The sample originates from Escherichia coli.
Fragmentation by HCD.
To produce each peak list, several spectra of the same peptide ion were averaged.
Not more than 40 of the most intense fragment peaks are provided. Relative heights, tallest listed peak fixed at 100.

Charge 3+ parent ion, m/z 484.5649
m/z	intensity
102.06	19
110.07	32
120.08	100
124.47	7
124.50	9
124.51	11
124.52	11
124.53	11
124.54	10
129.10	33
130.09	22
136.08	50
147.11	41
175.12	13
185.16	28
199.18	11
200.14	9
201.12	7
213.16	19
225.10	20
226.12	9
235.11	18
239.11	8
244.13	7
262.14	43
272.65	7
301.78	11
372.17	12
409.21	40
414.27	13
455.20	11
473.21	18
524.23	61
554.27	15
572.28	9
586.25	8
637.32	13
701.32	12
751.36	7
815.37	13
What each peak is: [(147.11, "y1 +K"), (262.14, "y2 +D"), (409.21, "y3 +F"), (524.23, "y4 +D"), (637.32, "y5 +I"), (751.36, "y6 +N"), (235.11, "b2 +FS"), (372.17, "b3 +H"), (473.21, "b4 +T"), (572.28, "b5 +V"), (701.32, "b6 +E"), (815.37, "b7 +N"), (129.10, "y1-H2O"), (130.09, "y1-NH3"), (244.13, "y2-H2O"), (455.20, "b4-H2O"), (554.27, "b5-H2O"), (201.12, "internal TV"), (225.10, "internal SH"), (239.11, "internal HT"), (102.06, "imm(E)"), (110.07, "imm(H)"), (120.08, "imm(F)")]
Top hit: FSHTVENIDFDK, firm
Mods: none; Molecular formula: C65H94N16O22; Stretches of unproven order: F1-S2